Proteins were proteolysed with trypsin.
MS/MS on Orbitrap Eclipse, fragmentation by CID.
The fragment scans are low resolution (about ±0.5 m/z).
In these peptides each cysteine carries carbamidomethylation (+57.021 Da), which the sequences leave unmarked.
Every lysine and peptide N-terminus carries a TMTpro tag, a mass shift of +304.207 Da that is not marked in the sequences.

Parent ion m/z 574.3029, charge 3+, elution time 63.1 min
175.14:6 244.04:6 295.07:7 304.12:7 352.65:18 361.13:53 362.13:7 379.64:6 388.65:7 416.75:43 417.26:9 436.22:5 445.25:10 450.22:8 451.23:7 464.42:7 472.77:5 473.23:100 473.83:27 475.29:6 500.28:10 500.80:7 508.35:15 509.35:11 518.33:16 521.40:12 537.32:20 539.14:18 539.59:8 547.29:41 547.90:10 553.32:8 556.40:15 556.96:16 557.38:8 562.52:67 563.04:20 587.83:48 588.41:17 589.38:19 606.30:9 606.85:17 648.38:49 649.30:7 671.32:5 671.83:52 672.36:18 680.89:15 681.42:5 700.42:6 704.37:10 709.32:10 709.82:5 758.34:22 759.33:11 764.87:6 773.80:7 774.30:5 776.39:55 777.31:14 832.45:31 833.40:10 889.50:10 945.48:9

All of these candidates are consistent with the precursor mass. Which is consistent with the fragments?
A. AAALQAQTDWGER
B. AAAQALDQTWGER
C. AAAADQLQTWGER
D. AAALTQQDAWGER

C, AAAADQLQTWGER.

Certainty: confident
Interpreted peaks:
y1	175.14
y2	304.12
y3	361.13
y3 M+1	362.13
y6^2	388.65
b6^2	416.75
y7-H2O^2	436.22
y7^2	445.25
b7-H2O^2	464.42
b7^2	473.23
b3-H2O or y8-H2O^2	500.28
b3	518.33
b8^2	537.32
y4	547.29
b9^2	587.83
b4	589.38
y5	648.38
y5 M+1	649.30
b10-H2O^2	671.83
b10^2	680.89
b11-H2O^2	700.42
b5	704.37
b11^2	709.32
y6-H2O	758.34
y6-H2O M+1	759.33
b12-H2O^2	764.87
y6	776.39
y6 M+1	777.31
b6	832.45
b6 M+1	833.40
y7	889.50
b7	945.48